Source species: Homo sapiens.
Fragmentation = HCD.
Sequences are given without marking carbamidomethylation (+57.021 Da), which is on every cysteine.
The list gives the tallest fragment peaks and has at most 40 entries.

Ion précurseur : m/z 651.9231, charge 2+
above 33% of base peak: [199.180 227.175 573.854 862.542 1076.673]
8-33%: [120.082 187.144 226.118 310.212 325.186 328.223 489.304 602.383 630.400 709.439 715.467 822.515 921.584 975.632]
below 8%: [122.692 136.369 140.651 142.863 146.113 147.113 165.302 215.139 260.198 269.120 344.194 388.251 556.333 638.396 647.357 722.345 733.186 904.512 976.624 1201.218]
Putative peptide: LLTLFLITQLK (near certain, 99%)
PTMs: none
Monoisotopic mass: 1301.8323 Da
Error: -0.5 ppm
Explained intensity: 54%
Bond coverage: 9 of 10
Precursor neutral mass: 1301.832 Da
Residues the ladder does not order: none
Marked peaks: 147.113 [y(1) +K], 260.198 [y(2) +L], 388.251 [y(3) +Q], 489.304 [y(4) +T], 602.383 [y(5) +I], 715.467 [y(6) +L], 862.542 [y(7) +F], 975.632 [y(8) +L], 1076.673 [y(9) +T], 227.175 [b(2) +LL], 328.223 [b(3) +T], 310.212 [b(3)-18], 199.180 [a(2)], 187.144 [LT-28 internal], 215.139 [LT internal], 120.082 [imm(F)]